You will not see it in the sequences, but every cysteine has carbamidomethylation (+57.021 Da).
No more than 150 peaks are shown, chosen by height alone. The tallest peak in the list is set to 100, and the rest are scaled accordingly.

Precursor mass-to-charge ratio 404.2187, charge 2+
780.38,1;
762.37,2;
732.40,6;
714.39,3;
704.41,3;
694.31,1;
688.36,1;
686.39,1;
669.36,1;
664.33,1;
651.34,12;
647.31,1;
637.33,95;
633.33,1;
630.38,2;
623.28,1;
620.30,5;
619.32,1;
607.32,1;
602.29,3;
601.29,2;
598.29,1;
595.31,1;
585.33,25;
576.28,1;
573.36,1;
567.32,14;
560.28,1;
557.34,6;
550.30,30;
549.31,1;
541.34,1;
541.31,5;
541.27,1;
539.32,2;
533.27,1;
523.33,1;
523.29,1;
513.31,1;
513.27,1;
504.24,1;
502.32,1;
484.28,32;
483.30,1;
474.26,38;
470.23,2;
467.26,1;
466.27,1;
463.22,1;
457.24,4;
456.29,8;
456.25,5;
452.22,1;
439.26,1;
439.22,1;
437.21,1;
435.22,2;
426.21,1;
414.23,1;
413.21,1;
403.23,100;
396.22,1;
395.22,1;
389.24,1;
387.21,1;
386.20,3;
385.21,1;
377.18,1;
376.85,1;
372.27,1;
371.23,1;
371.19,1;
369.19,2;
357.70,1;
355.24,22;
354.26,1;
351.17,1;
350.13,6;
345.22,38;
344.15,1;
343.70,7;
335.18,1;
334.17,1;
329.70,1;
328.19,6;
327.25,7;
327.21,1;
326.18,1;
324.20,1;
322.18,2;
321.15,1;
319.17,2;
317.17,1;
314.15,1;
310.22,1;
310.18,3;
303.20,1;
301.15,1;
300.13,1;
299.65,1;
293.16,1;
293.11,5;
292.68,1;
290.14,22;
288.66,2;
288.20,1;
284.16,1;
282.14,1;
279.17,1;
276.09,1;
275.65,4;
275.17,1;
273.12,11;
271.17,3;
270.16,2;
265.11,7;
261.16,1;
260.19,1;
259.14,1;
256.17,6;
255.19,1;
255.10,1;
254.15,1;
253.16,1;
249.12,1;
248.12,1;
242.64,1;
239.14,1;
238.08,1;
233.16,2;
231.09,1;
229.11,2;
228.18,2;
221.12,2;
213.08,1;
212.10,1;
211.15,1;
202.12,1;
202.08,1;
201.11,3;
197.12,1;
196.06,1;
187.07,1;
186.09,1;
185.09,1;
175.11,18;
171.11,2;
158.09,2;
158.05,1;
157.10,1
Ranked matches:
* GIYEGLR [0.99]
Calculated monoisotopic mass: 806.4287 Da; Precursor error: -7.2 ppm; Intensity explained: 37%; Backbone bonds with an ion: 5 of 6; Measured neutral mass: 806.423 Da; Order not fixed by the main ion series: G1-I2
Assignments: 158.09 = y1-NH3, 171.11 = b2, 175.11 = y1, 265.11 = int YE-CO, 271.17 = y2-NH3, 288.20 = y2, 293.11 = int YE, 319.17 = y5++, 328.19 = y3-NH3, 334.17 = b3, 345.22 = y3, 350.13 = int YEG, 395.22 = p-H2O++, 435.22 = a4, 456.25 = y4-H2O, 457.24 = y4-NH3, 463.22 = b4, 474.26 = y4, 619.32 = y5-H2O, 620.30 = y5-NH3, 637.33 = y5, 732.40 = y6-H2O

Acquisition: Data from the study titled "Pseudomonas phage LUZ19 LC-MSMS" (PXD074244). The sample material stems from Pseudomonas phage LUZ19. Digestion: trypsin. Spectrometer: impact II.